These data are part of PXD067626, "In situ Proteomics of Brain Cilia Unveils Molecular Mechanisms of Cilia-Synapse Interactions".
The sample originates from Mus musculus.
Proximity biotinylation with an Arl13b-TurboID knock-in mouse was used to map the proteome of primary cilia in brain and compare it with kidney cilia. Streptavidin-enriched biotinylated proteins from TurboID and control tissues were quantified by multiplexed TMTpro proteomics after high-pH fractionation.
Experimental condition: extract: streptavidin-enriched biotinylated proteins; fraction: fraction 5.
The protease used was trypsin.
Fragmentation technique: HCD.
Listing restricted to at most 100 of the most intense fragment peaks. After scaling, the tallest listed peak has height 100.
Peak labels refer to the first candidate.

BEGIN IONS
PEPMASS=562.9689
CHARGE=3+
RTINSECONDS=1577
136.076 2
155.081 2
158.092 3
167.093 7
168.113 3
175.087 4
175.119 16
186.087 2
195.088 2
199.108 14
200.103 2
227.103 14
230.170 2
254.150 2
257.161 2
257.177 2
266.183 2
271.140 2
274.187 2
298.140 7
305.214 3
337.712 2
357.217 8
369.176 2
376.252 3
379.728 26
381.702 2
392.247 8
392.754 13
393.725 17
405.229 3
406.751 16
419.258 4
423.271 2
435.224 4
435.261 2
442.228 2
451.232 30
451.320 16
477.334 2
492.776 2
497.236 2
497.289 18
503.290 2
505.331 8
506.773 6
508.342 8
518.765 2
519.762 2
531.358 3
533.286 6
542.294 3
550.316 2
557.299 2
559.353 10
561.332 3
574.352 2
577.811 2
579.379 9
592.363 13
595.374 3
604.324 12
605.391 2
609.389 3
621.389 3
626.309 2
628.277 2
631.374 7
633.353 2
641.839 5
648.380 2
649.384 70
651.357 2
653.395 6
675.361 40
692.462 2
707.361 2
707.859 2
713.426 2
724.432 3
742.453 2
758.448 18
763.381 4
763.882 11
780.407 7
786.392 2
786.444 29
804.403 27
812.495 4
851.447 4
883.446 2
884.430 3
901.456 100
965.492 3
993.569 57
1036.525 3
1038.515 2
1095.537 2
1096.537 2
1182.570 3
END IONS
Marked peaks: 158.092 [y1-NH3], 167.093 [internal-GH-CO], 175.119 [y1], 195.088 [internal-GH], 199.108 [internal-PE-CO], 200.103 [internal-AQ], 227.103 [internal-PE], 257.161 [y2-NH3], 271.140 [internal-AAQ], 274.187 [y2], 298.140 [internal-PEA], 305.214 [whole tag], 369.176 [internal-PEAA], 392.247 [b1], 393.725 [b5^2], 405.229 [y3], 442.228 [y8-H2O^2], 451.232 [y8^2], 477.334 [a2], 497.236 [internal-PEAAQ], 505.331 [b2], 506.773 [b7^2], 519.762 [y9^2], 533.286 [y4], 542.294 [b8^2], 557.299 [p-NH3^3], 574.352 [b3-H2O], 577.811 [b9^2], 592.363 [b3], 604.324 [y5], 621.389 [a4], 628.277 [internal-PEAAQM], 631.374 [b4-H2O], 641.839 [b10^2], 649.384 [b4], 675.361 [y6], 707.361 [b11^2], 707.859 [b11^2 13C], 758.448 [a5], 786.392 [y7-H2O], 786.444 [b5], 804.403 [y7], 883.446 [y8-H2O], 884.430 [y8-NH3], 901.456 [y8], 1038.515 [y9], 1095.537 [y10], 1096.537 [y10 13C], 1182.570 [y11]
Peptide matches:
1. [TMTpro]-SLSGHPEAAQMVR (confidence 99%)
Modified residues: a TMTpro tag on the N-terminus
Calculated monoisotopic mass: 1685.8844 Da
Mass error: +0.3 ppm
Bonds covered: 12 of 12
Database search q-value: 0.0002
Taxon: Mus musculus
Measured neutral mass: 1685.885 Da